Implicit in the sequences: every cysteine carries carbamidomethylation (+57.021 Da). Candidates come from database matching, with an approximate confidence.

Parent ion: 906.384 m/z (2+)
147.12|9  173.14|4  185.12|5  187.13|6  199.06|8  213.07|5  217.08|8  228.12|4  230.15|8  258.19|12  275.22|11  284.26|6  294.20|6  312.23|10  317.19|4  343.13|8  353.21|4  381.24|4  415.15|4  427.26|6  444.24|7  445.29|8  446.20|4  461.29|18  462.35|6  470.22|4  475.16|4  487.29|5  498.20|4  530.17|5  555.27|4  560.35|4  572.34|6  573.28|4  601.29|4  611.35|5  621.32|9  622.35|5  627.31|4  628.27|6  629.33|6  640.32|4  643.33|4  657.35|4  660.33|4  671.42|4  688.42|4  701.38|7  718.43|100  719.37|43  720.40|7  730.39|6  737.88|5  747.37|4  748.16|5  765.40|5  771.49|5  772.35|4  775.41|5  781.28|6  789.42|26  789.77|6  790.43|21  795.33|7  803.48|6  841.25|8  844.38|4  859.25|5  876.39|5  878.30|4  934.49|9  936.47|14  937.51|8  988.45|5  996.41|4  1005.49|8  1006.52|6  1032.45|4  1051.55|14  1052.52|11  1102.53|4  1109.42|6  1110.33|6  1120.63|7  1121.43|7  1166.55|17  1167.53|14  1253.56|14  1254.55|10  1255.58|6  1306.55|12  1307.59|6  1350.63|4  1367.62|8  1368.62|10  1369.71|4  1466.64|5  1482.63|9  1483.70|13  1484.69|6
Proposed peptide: ESIDNSDDFAPCWQK
Confidence in the match: 0.99
Runners-up: none found
Mods: only the fixed ones; Formula: C77H110N20O29S; Monoisotopic mass: 1810.7468 Da; Intensity explained: 55%; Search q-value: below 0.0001; Source protein: Uncharacterized protein (Nmar_0466, A9A176); Residues: 122-136; Organism: Nitrosopumilus maritimus; Residues whose order the peaks leave open: E1-S2
Peak annotations:
718.43,y5
719.37,y5 13C
789.42,y6
461.29,y3
1166.55,y9
1167.53,y9 13C
1051.55,y8
1253.56,y10
936.47,y7
258.19,y2-NH3
1052.52,y8 13C
275.22,y2
1254.55,y10 13C
312.23,b3-H2O
621.32,y4
147.12,y1
1482.63,y12
199.06,b2-H2O
445.29,b4
217.08,b2
1367.62,y11
1005.49,b9-H2O
937.51,y7 13C
701.38,y5-NH3
444.24,y3-NH3
462.35,y3 13C
629.33,b6-NH3
427.26,b4-H2O
628.27,b6-H2O
859.25,b8-NH3
771.49,y6-H2O
876.39,b8
627.31,y10++
1350.63,y11-NH3

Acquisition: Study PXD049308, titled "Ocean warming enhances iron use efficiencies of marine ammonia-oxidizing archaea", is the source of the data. Taxon: Nitrosopumilus maritimus SCM1. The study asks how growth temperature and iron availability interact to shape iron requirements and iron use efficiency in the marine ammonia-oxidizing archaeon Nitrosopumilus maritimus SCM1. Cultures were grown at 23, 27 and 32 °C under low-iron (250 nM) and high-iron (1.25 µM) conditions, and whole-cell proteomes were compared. Sample details: strain: SCM1; material: whole cells; medium: trace metal clean medium with 1 mM ammonia. Proteins were digested with trypsin. The instrument in this experiment was Orbitrap Fusion. Expect fragment mass errors of up to 0.5 m/z.